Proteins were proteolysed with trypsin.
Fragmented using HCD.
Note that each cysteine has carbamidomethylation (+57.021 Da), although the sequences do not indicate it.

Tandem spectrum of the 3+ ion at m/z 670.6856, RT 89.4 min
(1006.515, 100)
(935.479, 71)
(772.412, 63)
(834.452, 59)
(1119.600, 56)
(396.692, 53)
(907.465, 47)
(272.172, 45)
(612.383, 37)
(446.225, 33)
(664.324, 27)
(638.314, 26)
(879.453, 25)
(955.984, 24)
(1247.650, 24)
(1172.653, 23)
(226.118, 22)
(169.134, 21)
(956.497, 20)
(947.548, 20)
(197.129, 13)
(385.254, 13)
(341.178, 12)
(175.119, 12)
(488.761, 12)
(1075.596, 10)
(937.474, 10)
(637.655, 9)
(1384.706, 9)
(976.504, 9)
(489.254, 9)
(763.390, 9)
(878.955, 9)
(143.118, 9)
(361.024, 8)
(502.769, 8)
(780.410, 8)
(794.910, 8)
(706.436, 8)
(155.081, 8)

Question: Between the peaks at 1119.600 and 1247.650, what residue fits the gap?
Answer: With a residue mass of 128.059, glutamine (Q) matches the gap of 128.050.

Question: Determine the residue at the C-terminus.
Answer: It is arginine (R).

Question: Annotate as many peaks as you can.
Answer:
internal-PG 155.081
a2 169.134
y1 175.119
b2 197.129
internal-GPA 226.118
y2 272.172
y3 385.254
b9 2+ 446.225
b10 2+ 502.769
y5 612.383
b8 763.390
y6 772.412
y13 2+ 794.910
y15 2+ 878.955
y16 2+ 907.465
y7 935.479
y17 2+ 955.984
y8 1006.515
y9 1119.600
y10 1247.650
y11 1384.706

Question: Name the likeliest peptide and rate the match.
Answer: VPGPAFGHQIAYCNLLPR (confidence 99%)